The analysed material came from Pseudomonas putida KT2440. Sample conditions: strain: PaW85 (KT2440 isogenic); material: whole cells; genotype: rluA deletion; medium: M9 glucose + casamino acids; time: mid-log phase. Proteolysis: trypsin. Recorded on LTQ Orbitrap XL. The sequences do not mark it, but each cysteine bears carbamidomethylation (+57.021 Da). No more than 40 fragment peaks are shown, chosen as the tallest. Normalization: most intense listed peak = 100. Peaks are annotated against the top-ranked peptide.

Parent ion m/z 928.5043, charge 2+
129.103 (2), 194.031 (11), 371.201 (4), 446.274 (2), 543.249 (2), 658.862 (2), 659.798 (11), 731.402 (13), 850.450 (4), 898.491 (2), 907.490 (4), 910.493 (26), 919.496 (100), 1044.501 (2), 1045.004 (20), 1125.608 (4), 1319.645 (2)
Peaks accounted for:
mz,ion
371.201,b3
446.274,y4
543.249,b5
731.402,y7
919.496,prec-H2O^2+
1125.608,b10
Candidates:
1. VRDGDIVRVDGVEGTLR: 90%
Mods: none; Molecular formula: C77H134N26O27; Monoisotopic mass: 1854.9912 Da; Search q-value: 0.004; Taxon: Pseudomonas putida; Neutral mass: 1854.994 Da; Residues whose order the peaks leave open: V1-D3, G4-D5, I6-D10, G11-E13, G14-R17